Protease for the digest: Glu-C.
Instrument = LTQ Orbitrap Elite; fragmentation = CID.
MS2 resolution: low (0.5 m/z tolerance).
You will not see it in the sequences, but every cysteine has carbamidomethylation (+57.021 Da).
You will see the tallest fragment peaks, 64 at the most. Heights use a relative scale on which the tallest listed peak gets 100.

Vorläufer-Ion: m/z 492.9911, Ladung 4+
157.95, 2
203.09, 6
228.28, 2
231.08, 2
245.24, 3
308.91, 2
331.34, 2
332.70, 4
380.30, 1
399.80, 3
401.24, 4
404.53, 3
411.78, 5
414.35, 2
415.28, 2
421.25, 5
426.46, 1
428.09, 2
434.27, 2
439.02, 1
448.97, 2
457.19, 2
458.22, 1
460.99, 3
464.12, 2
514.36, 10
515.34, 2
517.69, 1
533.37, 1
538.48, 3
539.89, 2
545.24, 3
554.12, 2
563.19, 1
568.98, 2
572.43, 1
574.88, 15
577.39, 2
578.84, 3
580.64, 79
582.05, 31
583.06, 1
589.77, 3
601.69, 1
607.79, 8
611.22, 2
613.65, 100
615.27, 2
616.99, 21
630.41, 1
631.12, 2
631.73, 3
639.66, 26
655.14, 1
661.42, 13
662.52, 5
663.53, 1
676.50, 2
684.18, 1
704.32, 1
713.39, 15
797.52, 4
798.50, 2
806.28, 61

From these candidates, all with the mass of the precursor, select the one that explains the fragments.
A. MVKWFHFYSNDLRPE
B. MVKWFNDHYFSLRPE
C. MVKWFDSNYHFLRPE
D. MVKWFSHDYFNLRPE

Answer: C
Matching the b and y ions to the spectrum gives 13 for A, 16 for B, 19 for C and 11 for D.

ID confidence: 99%
Peak identities:
ion	m/z
y2	245.24
y3	401.24
y4	514.36
y5	661.42
y6 2+	399.80
y8 2+	538.48
y9 2+	582.05
y10 2+	639.66
y12 2+	806.28
y13 3+	580.64
y14 3+	613.65
b2	231.08
b4	545.24
a2	203.09
y4 isotope	515.34
y5 isotope	662.52